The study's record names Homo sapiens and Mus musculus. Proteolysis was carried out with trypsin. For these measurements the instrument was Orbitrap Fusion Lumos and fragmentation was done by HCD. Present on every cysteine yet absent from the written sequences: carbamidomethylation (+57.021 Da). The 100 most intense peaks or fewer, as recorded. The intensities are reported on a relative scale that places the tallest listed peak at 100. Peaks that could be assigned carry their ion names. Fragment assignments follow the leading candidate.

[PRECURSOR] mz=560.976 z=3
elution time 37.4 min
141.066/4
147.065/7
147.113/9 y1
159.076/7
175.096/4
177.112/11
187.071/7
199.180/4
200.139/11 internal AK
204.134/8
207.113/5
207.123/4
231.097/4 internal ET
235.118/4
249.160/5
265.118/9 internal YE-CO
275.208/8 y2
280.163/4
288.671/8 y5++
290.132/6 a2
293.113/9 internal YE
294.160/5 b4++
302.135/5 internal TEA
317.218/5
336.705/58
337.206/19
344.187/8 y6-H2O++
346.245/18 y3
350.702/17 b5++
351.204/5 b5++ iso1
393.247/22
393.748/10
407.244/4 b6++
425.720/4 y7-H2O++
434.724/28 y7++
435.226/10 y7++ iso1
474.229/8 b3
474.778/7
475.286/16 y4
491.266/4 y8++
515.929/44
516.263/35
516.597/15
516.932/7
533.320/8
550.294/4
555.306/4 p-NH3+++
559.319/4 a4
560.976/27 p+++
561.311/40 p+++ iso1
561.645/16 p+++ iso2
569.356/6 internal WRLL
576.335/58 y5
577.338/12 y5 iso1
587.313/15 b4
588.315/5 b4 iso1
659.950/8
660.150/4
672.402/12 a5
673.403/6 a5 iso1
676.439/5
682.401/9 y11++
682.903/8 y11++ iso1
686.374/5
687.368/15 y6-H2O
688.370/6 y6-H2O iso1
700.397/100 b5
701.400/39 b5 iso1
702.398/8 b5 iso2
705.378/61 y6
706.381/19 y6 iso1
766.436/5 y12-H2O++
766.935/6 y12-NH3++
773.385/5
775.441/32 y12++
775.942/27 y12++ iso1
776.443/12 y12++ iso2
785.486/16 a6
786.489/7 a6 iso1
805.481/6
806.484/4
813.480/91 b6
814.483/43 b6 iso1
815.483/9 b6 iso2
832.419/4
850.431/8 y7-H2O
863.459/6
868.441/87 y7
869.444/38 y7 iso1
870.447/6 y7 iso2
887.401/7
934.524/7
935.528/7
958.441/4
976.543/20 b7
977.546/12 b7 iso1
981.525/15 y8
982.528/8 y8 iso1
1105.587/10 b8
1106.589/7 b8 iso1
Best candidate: MWRLLIYETEAKK [almost certain]
Modifications: none | Chemical formula: C78H125N19O20S | Calculated monoisotopic mass: 1679.9069 Da | Bond coverage: 12 of 12 | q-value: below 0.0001
Likely co-fragmented peptide: GEEEVFLIGK [z=2] - 187.071 b2, 204.134 y2, 317.218 y3, 676.439 y6, 805.481 y7, 934.524 y8